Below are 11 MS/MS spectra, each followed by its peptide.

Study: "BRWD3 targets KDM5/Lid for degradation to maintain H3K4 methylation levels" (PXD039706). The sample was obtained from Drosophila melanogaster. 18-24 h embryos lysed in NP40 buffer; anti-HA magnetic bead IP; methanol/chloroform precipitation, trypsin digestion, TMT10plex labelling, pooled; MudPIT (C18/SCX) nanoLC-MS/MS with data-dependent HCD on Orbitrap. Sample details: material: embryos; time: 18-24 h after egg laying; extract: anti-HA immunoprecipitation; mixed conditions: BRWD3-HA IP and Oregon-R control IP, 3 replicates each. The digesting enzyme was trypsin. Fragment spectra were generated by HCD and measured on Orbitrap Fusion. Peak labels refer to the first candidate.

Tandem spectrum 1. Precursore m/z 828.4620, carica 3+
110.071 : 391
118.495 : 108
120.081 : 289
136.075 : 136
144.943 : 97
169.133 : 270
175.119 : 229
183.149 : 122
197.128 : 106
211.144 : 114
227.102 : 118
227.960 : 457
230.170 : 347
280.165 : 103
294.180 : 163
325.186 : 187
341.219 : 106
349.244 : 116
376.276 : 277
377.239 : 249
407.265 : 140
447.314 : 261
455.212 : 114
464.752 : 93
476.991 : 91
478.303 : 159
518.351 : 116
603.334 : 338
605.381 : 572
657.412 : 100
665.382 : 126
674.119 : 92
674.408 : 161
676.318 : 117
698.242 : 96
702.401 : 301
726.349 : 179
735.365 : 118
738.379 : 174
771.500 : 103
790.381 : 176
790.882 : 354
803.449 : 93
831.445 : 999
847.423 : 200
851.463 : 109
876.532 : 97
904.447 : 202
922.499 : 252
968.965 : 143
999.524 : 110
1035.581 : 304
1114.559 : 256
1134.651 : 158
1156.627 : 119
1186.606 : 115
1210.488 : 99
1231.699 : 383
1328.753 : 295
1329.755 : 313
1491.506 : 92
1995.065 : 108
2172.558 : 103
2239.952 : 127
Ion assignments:
175.119: y1
738.379: y6
851.463: y7
922.499: y8
1035.581: y9
1134.651: y10
1231.699: y11
1328.753: y12
377.239: b1
603.334: b3
702.401: b4
831.445: b5
349.244: a1
674.408: a4
803.449: a5
294.180: int. PPV
325.186: int. PLN
407.265: int. PPVL
455.212: int. PEVE
478.303: int. PPVLA
120.081: immonium F
230.170: tag ion
1329.755: y12+i
Proposed peptide: (+229.16)-FPEVEPLNPPVLAISEVTFR - near certain, 99%
PTMs: a TMT 6/10/11-plex tag on the N-terminus | Neutral mass: 2482.364 Da

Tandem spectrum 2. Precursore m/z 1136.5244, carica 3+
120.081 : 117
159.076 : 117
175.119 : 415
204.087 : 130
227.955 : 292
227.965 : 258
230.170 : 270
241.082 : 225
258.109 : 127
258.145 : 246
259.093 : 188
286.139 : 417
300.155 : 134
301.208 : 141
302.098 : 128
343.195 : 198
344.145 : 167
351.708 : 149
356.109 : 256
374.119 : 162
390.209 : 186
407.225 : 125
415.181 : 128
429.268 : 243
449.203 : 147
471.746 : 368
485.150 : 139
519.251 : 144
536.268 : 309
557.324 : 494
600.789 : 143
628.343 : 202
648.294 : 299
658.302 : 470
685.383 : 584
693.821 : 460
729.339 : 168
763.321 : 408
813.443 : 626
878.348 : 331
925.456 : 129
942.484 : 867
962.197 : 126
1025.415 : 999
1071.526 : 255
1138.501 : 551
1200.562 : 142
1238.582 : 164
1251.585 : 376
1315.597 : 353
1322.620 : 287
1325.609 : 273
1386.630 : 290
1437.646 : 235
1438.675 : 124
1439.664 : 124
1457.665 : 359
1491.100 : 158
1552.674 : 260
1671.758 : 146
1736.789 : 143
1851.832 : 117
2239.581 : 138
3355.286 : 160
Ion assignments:
175.119: y1
390.209: y4
519.251: y5
648.294: y6
763.321: y7
878.348: y8
1025.415: y9
1138.501: y10
1251.585: y11
1322.620: y12
1437.646: y13
1552.674: y14
1736.789: y16
1851.832: y17
301.208: b1
429.268: b2
557.324: b3
685.383: b4
813.443: b5
942.484: b6
1071.526: b7
1200.562: b8
1315.597: b9
1386.630: b10
1457.665: b11
1671.758: b13
925.456: b6-NH3
1439.664: b11-H2O
159.076: int. GT
241.082: int. EE-H2O
258.109: int. QE
259.093: int. EE
286.139: int. AVD
300.155: int. DAL
302.098: int. DDA
344.145: int. LDD
356.109: int. EED-H2O
374.119: int. EED
415.181: int. DALD
120.081: immonium F
230.170: tag ion
Proposed peptide: (+229.16)-AQQQQEEEDAAVDALDDALIFDDEEGGTR - near certain, 99%
PTMs: a TMT 6/10/11-plex tag on the N-terminus | Neutral mass: 3406.551 Da

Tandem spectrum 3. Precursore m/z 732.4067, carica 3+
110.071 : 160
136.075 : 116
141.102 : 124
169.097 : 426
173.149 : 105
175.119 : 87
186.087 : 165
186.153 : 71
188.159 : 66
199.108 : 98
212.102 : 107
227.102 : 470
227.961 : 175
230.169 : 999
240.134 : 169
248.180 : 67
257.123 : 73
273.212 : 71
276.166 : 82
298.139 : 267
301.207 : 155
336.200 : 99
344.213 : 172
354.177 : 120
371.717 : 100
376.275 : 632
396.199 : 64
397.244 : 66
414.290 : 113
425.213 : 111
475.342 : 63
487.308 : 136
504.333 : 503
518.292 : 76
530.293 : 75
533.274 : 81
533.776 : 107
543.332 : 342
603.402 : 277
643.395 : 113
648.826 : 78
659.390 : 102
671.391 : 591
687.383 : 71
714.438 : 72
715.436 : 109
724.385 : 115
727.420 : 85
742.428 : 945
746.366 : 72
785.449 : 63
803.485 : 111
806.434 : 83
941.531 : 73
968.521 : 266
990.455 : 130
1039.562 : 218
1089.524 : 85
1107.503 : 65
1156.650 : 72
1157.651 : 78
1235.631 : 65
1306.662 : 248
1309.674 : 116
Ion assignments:
376.275: y1
504.333: y2
603.402: y3
803.485: y5
1156.650: y9
301.207: b1
414.290: b2
543.332: b3
671.391: b4
742.428: b5
968.521: b7
1039.562: b8
487.308: y2-NH3
714.438: y4-H2O
273.212: a1
643.395: a4
141.102: int. AP-CO
169.097: int. AP
186.087: int. AN
199.108: int. PE-CO
227.102: int. PE
240.134: int. APA
257.123: int. AAN
298.139: int. APE
354.177: int. PAAN
425.213: int. PAANA
230.169: tag ion
1157.651: y9+i
Proposed peptide: (+229.16)-AIEQAPEAPAANAEVQK(+229.16) - near certain, 99%
PTMs: a TMT 6/10/11-plex tag on the N-terminus and a TMT 6/10/11-plex tag on K17 | From protein: Protein bangles and beads (bnb, P29746) | Neutral mass: 2194.198 Da

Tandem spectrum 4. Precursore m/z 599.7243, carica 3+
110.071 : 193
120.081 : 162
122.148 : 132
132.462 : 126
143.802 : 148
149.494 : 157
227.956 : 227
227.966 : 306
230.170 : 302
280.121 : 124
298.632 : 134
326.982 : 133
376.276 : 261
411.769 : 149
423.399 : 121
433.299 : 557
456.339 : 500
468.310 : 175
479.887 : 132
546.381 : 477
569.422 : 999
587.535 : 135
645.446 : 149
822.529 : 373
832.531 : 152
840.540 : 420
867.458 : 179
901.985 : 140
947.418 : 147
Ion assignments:
376.276: y1
433.299: y2
546.381: y3
645.446: y4
456.339: b2
569.422: b3
840.540: b6
822.529: b6-H2O
230.170: tag ion
Proposed peptide: (+229.16)-ILIPSSIAGAVIGK(+229.16) - near certain, 99%
PTMs: a TMT 6/10/11-plex tag on the N-terminus and a TMT 6/10/11-plex tag on K14 | From protein: Bancal protein (HnRNP-K, Q7KHL0) | Neutral mass: 1796.151 Da

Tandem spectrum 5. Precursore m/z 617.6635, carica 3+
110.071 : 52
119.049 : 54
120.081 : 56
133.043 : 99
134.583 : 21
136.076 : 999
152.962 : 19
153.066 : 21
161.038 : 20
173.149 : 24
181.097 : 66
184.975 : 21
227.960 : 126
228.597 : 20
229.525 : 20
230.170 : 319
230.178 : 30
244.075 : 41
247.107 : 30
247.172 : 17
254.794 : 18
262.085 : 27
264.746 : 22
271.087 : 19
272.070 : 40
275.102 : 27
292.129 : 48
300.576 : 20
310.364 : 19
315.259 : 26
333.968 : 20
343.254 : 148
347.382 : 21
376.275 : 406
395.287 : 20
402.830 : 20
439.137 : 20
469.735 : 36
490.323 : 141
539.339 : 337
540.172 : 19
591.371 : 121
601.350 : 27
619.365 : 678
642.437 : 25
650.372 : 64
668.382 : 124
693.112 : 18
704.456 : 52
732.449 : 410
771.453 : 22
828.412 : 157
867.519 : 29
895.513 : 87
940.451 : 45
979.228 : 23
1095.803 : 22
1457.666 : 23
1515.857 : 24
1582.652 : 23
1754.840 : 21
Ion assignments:
376.275: y1
539.339: y2
668.382: y3
828.412: y4
343.254: b1
490.323: b2
619.365: b3
732.449: b4
895.513: b5
650.372: y3-H2O
469.735: y5-H2O(2+)
601.350: b3-H2O
315.259: a1
591.371: a3
704.456: a4
867.519: a5
292.129: int. YQ
120.081: immonium F
133.043: immonium C(cam)
136.076: immonium Y
230.170: tag ion
Proposed peptide: (+229.16)-LFEIYQC(+57.02)EYK(+229.16) - near certain, 99%
PTMs: a TMT 6/10/11-plex tag on the N-terminus, carbamidomethylation on C7 and a TMT 6/10/11-plex tag on K10 | Neutral mass: 1849.969 Da

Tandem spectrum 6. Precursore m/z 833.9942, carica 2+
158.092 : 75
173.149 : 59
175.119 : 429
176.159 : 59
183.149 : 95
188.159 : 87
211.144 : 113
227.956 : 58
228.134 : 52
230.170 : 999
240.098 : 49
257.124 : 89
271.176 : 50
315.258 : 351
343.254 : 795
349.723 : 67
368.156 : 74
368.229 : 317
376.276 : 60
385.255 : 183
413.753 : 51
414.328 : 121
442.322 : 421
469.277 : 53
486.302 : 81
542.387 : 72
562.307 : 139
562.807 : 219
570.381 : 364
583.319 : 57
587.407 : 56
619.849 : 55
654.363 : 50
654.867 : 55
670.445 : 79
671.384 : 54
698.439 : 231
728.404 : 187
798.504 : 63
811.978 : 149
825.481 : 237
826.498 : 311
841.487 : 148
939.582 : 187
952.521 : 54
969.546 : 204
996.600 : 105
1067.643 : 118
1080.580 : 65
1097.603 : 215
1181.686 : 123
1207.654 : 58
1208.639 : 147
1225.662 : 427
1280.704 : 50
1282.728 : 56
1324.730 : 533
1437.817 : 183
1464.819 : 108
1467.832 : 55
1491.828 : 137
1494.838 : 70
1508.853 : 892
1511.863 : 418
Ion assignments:
175.119: y1
385.255: y3
486.302: y4
671.384: y6
728.404: y7
841.487: y8
969.546: y9
1097.603: y10
1225.662: y11
1324.730: y12
343.254: b1
442.322: b2
570.381: b3
698.439: b4
826.498: b5
939.582: b6
996.600: b7
1067.643: b8
1181.686: b9
1282.728: b10
158.092: y1-NH3
271.176: y2-NH3
368.229: y3-NH3
469.277: y4-NH3
583.319: y5-NH3
952.521: y9-NH3
1080.580: y10-NH3
1207.654: y11-H2O
1208.639: y11-NH3
315.258: a1
414.328: a2
542.387: a3
670.445: a4
798.504: a5
825.481: p-NH3(2+)
183.149: int. PL-CO
211.144: int. PL
228.134: int. VQ
257.124: int. QQ
230.170: tag ion
Proposed peptide: (+229.16)-LVQQQLGANTPLR - near certain, 99%
PTMs: a TMT 6/10/11-plex tag on the N-terminus | Neutral mass: 1665.974 Da

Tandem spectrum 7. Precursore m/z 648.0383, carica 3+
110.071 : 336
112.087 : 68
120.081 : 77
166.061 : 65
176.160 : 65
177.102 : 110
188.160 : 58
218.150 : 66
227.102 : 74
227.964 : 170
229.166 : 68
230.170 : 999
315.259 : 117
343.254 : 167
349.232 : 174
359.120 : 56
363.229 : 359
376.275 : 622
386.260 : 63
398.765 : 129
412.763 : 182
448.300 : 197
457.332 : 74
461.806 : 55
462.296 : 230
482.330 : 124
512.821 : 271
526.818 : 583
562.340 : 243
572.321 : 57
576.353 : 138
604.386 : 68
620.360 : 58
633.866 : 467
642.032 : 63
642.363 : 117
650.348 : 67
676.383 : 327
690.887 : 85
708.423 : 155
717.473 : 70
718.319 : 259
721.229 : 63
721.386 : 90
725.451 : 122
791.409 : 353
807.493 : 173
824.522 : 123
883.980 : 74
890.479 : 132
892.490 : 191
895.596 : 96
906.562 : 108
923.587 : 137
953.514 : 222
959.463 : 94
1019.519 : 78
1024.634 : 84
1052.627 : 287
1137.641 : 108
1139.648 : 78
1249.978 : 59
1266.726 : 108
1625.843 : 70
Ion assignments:
376.275: y1
562.340: y3
676.383: y4
791.409: y5
890.479: y6
1019.519: y7
343.254: b1
725.451: b4
363.229: b4(2+)
824.522: b5
412.763: b5(2+)
923.587: b6
462.296: b6(2+)
1052.627: b7
526.818: b7(2+)
576.353: b8(2+)
1266.726: b9
633.866: b9(2+)
690.887: b10(2+)
482.330: b2-NH3
708.423: b4-NH3
807.493: b5-NH3
906.562: b6-NH3
315.259: a1
895.596: a6
1024.634: a7
642.032: p-H2O(3+)
642.363: p-NH3(3+)
227.102: int. PE
112.087: immonium R-NH3
230.170: tag ion
Proposed peptide: (+229.16)-LRPEVVEVDNGEK(+229.16) - near certain, 99%
PTMs: a TMT 6/10/11-plex tag on the N-terminus and a TMT 6/10/11-plex tag on K13 | From protein: Ecdysone-inducible gene E1 (ImpE1, Q9VSJ0) | Neutral mass: 1941.093 Da

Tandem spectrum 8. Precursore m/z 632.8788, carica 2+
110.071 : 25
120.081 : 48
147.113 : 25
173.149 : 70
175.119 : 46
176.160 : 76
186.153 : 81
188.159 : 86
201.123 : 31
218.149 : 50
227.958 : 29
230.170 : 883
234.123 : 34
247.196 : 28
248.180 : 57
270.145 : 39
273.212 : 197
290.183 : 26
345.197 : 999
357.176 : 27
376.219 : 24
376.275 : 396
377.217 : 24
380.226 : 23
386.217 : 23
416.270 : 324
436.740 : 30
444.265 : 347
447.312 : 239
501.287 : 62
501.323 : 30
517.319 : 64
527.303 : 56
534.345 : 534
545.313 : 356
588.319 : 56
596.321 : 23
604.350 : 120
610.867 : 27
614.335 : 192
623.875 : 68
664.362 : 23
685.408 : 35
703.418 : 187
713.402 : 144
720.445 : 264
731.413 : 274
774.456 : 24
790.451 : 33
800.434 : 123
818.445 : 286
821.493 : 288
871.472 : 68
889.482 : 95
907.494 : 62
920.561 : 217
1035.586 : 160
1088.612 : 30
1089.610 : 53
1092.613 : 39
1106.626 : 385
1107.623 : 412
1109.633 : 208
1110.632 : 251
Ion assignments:
376.275: y1
447.312: y2
534.345: y3
720.445: y5
821.493: y6
920.561: y7
345.197: b1
444.265: b2
545.313: b3
731.413: b5
818.445: b6
889.482: b7
703.418: y5-NH3
527.303: b3-H2O
614.335: b4-H2O
713.402: b5-H2O
800.434: b6-H2O
871.472: b7-H2O
416.270: a2
517.319: a3
790.451: a6
623.875: p-H2O(2+)
201.123: int. VT
230.170: tag ion
Proposed peptide: (+229.16)-DVTSVSAK(+229.16) - near certain, 99%
PTMs: a TMT 6/10/11-plex tag on the N-terminus and a TMT 6/10/11-plex tag on K8 | From protein: Glucosidase II subunit alpha (GCS2alpha, Q7KMM4) | Neutral mass: 1263.743 Da

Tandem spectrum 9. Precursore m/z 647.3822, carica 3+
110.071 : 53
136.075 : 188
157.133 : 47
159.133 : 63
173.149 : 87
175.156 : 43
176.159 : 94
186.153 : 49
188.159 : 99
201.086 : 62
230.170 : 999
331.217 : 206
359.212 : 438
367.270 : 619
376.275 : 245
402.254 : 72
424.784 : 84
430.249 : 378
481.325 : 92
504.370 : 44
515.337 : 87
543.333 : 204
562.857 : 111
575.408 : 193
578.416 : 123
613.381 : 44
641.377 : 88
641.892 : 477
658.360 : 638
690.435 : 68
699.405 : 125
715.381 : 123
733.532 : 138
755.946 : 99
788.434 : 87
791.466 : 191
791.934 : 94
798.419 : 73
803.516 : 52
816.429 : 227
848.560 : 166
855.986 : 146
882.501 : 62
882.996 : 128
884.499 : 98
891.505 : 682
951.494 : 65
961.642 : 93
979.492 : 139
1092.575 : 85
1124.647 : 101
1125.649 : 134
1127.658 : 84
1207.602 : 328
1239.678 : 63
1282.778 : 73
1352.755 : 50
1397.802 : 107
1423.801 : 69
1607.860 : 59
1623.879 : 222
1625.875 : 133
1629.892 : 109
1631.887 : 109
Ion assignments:
376.275: y1
733.532: y2
367.270: y2(2+)
848.560: y3
424.784: y3(2+)
961.642: y4
481.325: y4(2+)
562.857: y5(2+)
613.381: y6(2+)
1282.778: y7
641.892: y7(2+)
1397.802: y8
699.405: y8(2+)
755.946: y9(2+)
791.466: y10(2+)
359.212: b1
430.249: b2
543.333: b3
658.360: b4
715.381: b5
816.429: b6
979.492: b7
1092.575: b8
1207.602: b9
798.419: b6-H2O
331.217: a1
402.254: a2
515.337: a3
788.434: a6
951.494: a7
641.377: p-H2O(3+)
136.075: immonium Y
230.170: tag ion
Proposed peptide: (+229.16)-EAIDGTYIDK(+229.16)K(+229.16) - near certain, 99%
PTMs: a TMT 6/10/11-plex tag on the N-terminus, a TMT 6/10/11-plex tag on K10 and a TMT 6/10/11-plex tag on K11 | Neutral mass: 1939.125 Da

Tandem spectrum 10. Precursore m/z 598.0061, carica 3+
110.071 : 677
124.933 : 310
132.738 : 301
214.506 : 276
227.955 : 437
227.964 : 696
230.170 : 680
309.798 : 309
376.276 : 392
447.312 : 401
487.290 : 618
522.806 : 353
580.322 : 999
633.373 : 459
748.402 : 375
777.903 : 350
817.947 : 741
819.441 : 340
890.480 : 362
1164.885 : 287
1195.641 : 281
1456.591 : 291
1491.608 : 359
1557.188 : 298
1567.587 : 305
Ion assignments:
376.276: y1
447.312: y2
633.373: y4
748.402: y5
819.441: y6
890.480: y7
487.290: b5(2+)
522.806: b6(2+)
580.322: b7(2+)
230.170: tag ion
Proposed peptide: (+229.16)-K(+229.16)EGEAADGEAK(+229.16) - near certain, 99%
PTMs: a TMT 6/10/11-plex tag on the N-terminus, a TMT 6/10/11-plex tag on K1 and a TMT 6/10/11-plex tag on K11 | Neutral mass: 1790.996 Da

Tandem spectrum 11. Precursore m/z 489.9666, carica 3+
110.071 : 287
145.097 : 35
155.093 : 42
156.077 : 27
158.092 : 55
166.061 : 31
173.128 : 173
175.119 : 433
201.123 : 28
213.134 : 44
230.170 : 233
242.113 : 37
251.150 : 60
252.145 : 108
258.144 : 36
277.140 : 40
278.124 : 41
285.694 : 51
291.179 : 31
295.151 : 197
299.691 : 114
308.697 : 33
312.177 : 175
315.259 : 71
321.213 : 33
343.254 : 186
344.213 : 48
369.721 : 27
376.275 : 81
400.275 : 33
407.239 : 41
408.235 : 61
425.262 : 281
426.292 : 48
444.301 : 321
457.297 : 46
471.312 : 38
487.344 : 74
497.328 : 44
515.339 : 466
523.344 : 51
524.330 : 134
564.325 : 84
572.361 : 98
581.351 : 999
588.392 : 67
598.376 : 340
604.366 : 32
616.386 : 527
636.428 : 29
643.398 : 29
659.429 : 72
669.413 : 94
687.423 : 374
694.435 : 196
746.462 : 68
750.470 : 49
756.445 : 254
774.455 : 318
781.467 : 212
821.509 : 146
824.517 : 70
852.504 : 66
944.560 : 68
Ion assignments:
175.119: y1
312.177: y2
425.262: y3
213.134: y3(2+)
524.330: y4
581.351: y5
291.179: y5(2+)
694.435: y6
781.467: y7
852.504: y8
343.254: b1
444.301: b2
515.339: b3
616.386: b4
687.423: b5
774.455: b6
944.560: b8
158.092: y1-NH3
295.151: y2-NH3
408.235: y3-NH3
564.325: y5-NH3
426.292: b2-H2O
497.328: b3-H2O
598.376: b4-H2O
669.413: b5-H2O
756.445: b6-H2O
315.259: a1
487.344: a3
588.392: a4
659.429: a5
746.462: a6
173.128: int. SL-CO
201.123: int. SL
251.150: int. IH
258.144: int. SLG
407.239: int. GVIH
110.071: immonium H
230.170: tag ion
Proposed peptide: (+229.16)-LTATASLGVIHR - near certain, 99%
PTMs: a TMT 6/10/11-plex tag on the N-terminus | From protein: 26S proteasome non-ATPase regulatory subunit 1 (Rpn2, Q9V3P6) | Neutral mass: 1466.878 Da